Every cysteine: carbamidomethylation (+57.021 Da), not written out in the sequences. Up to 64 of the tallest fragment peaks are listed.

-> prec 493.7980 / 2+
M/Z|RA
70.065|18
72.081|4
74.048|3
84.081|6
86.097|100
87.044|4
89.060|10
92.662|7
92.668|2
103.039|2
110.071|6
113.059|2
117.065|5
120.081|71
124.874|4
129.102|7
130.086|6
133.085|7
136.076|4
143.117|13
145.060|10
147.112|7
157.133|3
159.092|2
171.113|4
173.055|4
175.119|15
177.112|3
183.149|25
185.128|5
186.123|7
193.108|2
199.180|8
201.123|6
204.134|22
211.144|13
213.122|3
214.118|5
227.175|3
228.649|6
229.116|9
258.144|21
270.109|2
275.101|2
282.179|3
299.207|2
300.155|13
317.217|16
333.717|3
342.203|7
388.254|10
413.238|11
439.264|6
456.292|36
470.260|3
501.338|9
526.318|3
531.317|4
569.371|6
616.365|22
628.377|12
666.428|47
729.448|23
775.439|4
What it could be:
- SGLLDLALGK [firm]
Calculated mass: 985.5808 Da; Share of listed intensity explained: 43%; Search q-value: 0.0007; Species: Homo sapiens; Peptide ends: one end was not made by the enzyme; Order not shown by the fragments: S1-G2
Ions assigned: Imm-K-NH3 at 84.08; Imm-L/I at 86.10; a2+ at 117.07; y1-H2O+ at 129.10; y1-NH3+ at 130.09; b2+ at 145.06; y1+ at 147.11; y2-H2O+ at 186.12; y2+ at 204.13; b3+ at 258.14; y3-H2O+ at 299.21; int(DLA) at 300.16; y3+ at 317.22; int(LLD) at 342.20; y4+ at 388.25; int(LDLA) at 413.24; y5+ at 501.34; y6+ at 616.37; y7+ at 729.45

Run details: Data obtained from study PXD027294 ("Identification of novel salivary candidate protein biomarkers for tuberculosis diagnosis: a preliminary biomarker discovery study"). Source organism: Homo sapiens. Sample details: material: saliva. The peptides result from digestion with trypsin. MS/MS on Q Exactive, fragmentation by HCD.